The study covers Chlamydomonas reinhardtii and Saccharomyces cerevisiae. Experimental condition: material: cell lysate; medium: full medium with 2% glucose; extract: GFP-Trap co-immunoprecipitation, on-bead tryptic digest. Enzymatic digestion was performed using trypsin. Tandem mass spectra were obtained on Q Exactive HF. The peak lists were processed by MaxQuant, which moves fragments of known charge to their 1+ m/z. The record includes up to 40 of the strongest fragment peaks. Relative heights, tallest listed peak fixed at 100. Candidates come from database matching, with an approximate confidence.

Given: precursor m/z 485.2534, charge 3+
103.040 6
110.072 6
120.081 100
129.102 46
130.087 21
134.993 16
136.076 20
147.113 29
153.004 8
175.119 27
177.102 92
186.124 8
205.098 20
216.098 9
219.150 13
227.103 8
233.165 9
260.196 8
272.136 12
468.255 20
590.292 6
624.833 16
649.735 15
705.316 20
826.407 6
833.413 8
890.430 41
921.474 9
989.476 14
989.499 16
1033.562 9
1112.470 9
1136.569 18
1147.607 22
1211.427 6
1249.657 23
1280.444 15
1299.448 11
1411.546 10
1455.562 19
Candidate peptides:
* GFIFVGKDETGQR	very strong, 99%
Modified residues: none
Backbone bonds with an ion: 8 of 12
From protein: CTP synthase 2 (URA8, P38627)
Location: 507-519
Precursor neutral mass: 1452.738 Da
Order not shown by the fragments: G1-F2, E9-Q12
Labelled peaks:
175.12 → y1
590.29 → y5
705.32 → y6
833.41 → y7
890.43 → y8
989.50 → y9
1136.57 → y10
1249.66 → y11
205.10 → b2
177.10 → a2
186.12 → internal GK
120.08 → imm F